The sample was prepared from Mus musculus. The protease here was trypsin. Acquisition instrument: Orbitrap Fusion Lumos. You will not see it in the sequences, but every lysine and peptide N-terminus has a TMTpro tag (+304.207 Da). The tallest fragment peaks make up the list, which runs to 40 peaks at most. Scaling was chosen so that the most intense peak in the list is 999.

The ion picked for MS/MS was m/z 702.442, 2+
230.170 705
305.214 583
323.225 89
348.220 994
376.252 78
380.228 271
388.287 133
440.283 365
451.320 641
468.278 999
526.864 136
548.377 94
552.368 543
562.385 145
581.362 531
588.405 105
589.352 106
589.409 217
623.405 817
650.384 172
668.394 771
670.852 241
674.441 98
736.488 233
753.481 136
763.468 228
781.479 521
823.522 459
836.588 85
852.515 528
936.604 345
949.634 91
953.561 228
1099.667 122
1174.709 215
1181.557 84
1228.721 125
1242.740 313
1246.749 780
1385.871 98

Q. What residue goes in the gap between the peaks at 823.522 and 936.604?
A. The separation is 113.082, consistent with leucine or isoleucine (L/I) at residue mass 113.084.

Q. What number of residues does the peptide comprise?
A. It contains 7 residues.

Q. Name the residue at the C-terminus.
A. Lysine, written K.

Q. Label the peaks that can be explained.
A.
451.320,y1 +K
552.368,y2 +T
623.405,y3 +A
736.488,y4 +I
823.522,y5 +S
936.604,y6 +L
468.278,b1 +Y
581.362,b2 +L
668.394,b3 +S
781.479,b4 +I
852.515,b5 +A
953.561,b6 +T
650.384,b3-18
763.468,b4-18
440.283,a1
753.481,a4
305.214,intact tag

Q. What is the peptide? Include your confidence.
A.
* YLSIATK 99%